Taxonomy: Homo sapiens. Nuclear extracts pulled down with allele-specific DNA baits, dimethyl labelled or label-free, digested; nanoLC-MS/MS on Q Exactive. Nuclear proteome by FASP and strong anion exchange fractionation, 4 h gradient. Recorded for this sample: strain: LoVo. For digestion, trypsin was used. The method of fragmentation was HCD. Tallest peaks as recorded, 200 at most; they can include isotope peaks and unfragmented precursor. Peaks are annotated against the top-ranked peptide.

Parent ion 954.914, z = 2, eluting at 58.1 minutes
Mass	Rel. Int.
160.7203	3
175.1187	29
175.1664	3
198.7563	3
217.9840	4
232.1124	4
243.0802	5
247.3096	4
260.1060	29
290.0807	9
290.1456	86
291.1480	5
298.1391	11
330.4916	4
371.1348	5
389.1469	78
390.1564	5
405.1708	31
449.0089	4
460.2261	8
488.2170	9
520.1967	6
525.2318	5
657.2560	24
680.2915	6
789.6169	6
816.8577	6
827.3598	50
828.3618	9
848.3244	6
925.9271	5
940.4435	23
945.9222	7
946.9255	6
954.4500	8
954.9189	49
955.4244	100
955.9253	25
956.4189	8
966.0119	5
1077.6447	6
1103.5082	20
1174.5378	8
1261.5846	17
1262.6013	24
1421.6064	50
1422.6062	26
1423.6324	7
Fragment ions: 175.1187 y1 | 232.1124 a2 | 260.1060 b2 | 290.0807 int. C[+57.0215]E | 290.1456 y2 | 291.1480 y2 isotope | 371.1348 b3-H2O | 389.1469 b3 | 405.1708 y3 | 488.2170 b4 | 520.1967 y4 | 657.2560 y5 | 816.8577 y14-NH3++ | 827.3598 y7 | 828.3618 y7 isotope | 940.4435 y8 | 1103.5082 y9 | 1174.5378 y10 | 1261.5846 y11 | 1421.6064 y12 | 1422.6062 y12 isotope
Sequence: VC[+57.0215]EVC[+57.0215]SAYLGLHDN[+0.9840]DR (near certain, 99%)
Elemental formula: C78H121N23O29S2; Share of listed intensity explained: 61%; Observed mass: 1907.813 Da